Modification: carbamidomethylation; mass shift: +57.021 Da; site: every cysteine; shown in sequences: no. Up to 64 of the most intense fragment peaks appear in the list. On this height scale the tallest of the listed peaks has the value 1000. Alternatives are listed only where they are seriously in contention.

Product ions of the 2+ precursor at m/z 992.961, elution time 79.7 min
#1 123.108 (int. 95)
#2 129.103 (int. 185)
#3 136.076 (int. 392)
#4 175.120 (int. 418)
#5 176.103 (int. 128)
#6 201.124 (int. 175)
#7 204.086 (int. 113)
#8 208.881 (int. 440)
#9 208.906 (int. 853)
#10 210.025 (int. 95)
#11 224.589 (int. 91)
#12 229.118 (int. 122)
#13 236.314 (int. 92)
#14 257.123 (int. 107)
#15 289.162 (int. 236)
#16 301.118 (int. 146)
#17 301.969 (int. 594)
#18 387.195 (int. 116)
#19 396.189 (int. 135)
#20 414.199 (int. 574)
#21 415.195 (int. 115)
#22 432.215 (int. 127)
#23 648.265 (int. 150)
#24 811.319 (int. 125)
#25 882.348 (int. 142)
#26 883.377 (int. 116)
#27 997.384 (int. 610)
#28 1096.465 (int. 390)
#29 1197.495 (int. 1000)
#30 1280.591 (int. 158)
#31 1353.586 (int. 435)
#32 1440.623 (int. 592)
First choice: ISSGSISGVTVDAYEDDNR (confidence 99%)
Modified residues: none
Explained intensity: 59%
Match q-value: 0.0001
Protein's organism: Arabidopsis thaliana
Annotated peaks: 1197.495 -> y10 | 997.384 -> y8 | 1440.623 -> y13 | 414.199 -> b5-H2O | 1353.586 -> y12 | 175.120 -> y1 | 136.076 -> Imm-Y | 1096.465 -> y9 | 289.162 -> y2 | 201.124 -> b2 | 648.265 -> y5 | 882.348 -> y7 | 432.215 -> b5 | 811.319 -> y6

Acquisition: The sample is from Arabidopsis thaliana. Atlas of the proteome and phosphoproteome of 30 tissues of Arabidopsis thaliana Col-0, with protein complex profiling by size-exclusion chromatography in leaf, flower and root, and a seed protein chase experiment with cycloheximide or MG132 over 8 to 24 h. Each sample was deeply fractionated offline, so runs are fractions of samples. The sample: strain: Columbia-0; genotype: wild type. The peptides come from proteins digested with trypsin. Spectra were recorded on Q Exactive HF using HCD fragmentation.